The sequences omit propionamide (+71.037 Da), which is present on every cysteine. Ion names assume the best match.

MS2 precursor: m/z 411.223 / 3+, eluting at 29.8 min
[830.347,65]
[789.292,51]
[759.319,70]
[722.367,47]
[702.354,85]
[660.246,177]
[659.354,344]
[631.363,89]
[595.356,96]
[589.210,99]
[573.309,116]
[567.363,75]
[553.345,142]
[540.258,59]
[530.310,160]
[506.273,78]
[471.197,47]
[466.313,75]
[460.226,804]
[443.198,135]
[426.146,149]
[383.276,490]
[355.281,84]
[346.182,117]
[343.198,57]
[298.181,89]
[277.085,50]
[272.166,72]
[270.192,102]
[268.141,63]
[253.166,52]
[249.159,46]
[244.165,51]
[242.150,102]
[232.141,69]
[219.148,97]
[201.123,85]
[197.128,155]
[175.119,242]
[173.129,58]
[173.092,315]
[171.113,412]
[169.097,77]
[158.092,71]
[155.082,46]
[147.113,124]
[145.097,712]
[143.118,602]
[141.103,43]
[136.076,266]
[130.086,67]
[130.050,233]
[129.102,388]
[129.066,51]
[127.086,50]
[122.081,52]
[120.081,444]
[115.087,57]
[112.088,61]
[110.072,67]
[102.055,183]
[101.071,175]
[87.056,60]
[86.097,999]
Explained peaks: 175.119 [y1], 232.141 [y2], 346.182 [y3], 460.226 [y4], 573.309 [y5], 702.354 [y6], 270.192 [b2], 383.276 [b3], 530.310 [b4], 659.354 [b5], 158.092 [y1-NH3], 443.198 [y4-NH3], 253.166 [b2-NH3], 127.086 [b2-NH3 2+], 466.313 [b4-CH4SO], 595.356 [b5-CH4SO], 355.281 [a3], 631.363 [a5], 86.097 [L/I immonium], 87.056 [N immonium], 102.055 [E immonium], 112.088 [R-NH3 immonium]
Candidates, best first:
* RLLM(+15.99)EINNGR, 99%
Formula: C50H90N18O16S; Monoisotopic mass: 1230.6503 Da; Order not shown by the fragments: R1-L2

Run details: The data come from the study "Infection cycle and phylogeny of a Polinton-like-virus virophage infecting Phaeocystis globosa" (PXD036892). Sample details: method: Q Exactive HF. The protein sample was treated with trypsin for digestion. Fragmentation was done with HCD.